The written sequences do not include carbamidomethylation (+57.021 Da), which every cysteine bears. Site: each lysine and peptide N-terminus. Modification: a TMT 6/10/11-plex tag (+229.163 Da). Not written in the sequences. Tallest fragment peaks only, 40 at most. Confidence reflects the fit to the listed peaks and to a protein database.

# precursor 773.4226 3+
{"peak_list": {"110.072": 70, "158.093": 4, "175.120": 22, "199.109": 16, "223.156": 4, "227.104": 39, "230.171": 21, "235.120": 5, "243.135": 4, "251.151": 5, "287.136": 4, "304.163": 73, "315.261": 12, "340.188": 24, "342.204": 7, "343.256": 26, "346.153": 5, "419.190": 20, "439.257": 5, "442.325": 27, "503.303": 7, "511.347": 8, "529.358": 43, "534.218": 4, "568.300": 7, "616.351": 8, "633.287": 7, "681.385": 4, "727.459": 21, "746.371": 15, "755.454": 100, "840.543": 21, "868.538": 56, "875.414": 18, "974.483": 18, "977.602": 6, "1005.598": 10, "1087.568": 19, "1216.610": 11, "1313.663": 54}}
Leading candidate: IVSPELHPELVELVDDER
Probability correct: 99%
Mods: only the fixed ones
Calculated monoisotopic mass: 2317.2368 Da
Mass error: +3.9 ppm
Bonds covered: 16 of 17
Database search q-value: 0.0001
Protein: precorrin-2 dehydrogenase (Dhaf_3356, B8G2M4)
Position in protein: 41-58
Species: Desulfitobacterium hafniense
Neutral mass: 2317.246 Da
Annotation:
y1	175.120
y2	304.163
y3	419.190
y4	534.218
y5	633.287
y6	746.371
y7	875.414
y8	974.483
y9	1087.568
y10	1216.610
y11	1313.663
b1	343.256
b2	442.325
b3	529.358
b5	755.454
b6	868.538
b7	1005.598
b7++	503.303
b9++	616.351
y1-NH3	158.093
y2-NH3	287.136
b3-H2O	511.347
a1	315.261
a5	727.459
a6	840.543
a7	977.602
internal PE-CO	199.109
internal LH-CO	223.156
internal PE	227.104
internal HP	235.120
internal EL	243.135
internal LH	251.151
internal PEL	340.188
internal ELV	342.204
internal PELV	439.257
internal PELVE	568.300
internal PELVEL	681.385
imm H	110.072
intact tag	230.171

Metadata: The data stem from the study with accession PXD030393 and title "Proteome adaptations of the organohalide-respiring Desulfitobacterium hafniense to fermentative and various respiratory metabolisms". Organism of origin: Desulfitobacterium hafniense DCB-2. Experimental condition: strain: DCB-2; material: cells; extract: OFF-Gel peptide fraction; fraction: 01. Proteins were proteolysed with trypsin. Tandem mass spectra were obtained on Orbitrap Fusion Lumos by means of HCD fragmentation.